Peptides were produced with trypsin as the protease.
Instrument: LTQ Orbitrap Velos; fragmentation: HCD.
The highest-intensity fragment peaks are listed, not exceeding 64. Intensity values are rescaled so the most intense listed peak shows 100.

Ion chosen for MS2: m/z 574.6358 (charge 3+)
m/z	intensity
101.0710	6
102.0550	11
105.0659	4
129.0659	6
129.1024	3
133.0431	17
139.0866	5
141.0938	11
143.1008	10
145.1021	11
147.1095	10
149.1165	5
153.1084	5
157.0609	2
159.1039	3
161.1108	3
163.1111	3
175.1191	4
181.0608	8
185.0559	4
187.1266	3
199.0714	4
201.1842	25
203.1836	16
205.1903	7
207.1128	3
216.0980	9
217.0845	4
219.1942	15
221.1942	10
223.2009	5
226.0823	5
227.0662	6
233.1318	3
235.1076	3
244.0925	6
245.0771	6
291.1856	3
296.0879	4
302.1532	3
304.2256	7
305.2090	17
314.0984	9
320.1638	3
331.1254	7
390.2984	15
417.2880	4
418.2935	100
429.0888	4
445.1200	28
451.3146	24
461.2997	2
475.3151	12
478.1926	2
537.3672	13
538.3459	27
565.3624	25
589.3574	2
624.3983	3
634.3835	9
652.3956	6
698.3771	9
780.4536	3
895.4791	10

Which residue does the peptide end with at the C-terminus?
Lysine, symbol K.

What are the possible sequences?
{"[iTRAQ8plex]-LFSQDEC[Carbamidomethyl]SK[iTRAQ8plex]": "near certain"}

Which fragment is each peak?
ion	m/z
imm(Q)	101.07
imm(E)	102.06
imm(C(cam))	133.04
whole tag	305.21
internal SQD	331.13
a1	390.30
b1	418.29
y1	451.31
internal FSQD	478.19
a2	537.37
y2	538.35
b2	565.36
a3	624.40
b3-18	634.38
b3	652.40
y3	698.38
b4	780.45
b5	895.48